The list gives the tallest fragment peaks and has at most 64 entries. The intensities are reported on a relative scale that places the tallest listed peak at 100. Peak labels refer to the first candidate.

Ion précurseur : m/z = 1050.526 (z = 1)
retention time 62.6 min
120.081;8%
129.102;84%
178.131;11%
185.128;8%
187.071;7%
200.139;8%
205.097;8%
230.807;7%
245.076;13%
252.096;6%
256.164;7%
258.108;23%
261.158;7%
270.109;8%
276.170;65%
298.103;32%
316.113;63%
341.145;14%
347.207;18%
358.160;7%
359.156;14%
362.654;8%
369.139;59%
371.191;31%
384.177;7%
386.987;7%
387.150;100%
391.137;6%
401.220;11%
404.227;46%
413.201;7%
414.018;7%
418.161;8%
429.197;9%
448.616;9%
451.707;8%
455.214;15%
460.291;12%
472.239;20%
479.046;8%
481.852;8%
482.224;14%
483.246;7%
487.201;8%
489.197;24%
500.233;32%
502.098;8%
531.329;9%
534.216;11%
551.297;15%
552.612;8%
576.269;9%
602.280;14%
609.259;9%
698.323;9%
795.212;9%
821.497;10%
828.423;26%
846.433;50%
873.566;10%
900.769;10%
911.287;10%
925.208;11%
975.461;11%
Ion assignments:
y1	205.10
y3	404.23
y4	551.30
b2	245.08
b3	316.11
b4	387.15
b5	500.23
b8	846.43
b4-18	369.14
b5-18	482.22
b8-18	828.42
a4	359.16
a5	472.24
int AAL	256.16
int DAA	258.11
int FKA	347.21
int DAAL	371.19
int ALFK	460.29
F immonium	120.08
Best hit: EDAALFKAW (prob. 0.99)
Mods: none
Formula: C50H71N11O14
Intensity explained: 50%
Backbone bonds with an ion: 6 of 8
Protein match: Interferon regulatory factor 4 (IRF4, Q15306)
Taxon: Homo sapiens

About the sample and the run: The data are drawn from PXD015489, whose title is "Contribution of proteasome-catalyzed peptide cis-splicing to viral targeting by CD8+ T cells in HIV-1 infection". Sampled organism(s): Homo sapiens. The study asks whether proteasome-catalyzed peptide cis-splicing generates HLA class I-bound HIV-1 epitopes on infected cells. HLA-I peptides were immunoprecipitated from HIV-1-infected and uninfected human cell lines (C8166 T cells and CD4.221 single HLA allele transfectants) and sequenced de novo by LC-MS/MS to find spliced viral peptides. Recorded for this sample: strain: C8166; material: T cell line cells; treatment: HIV-1 IIIB infection; extract: HLA class I-bound peptides (W6/32 immunoprecipitation). Enzyme field: none; sample not digested. The instrument used was Orbitrap Fusion Lumos.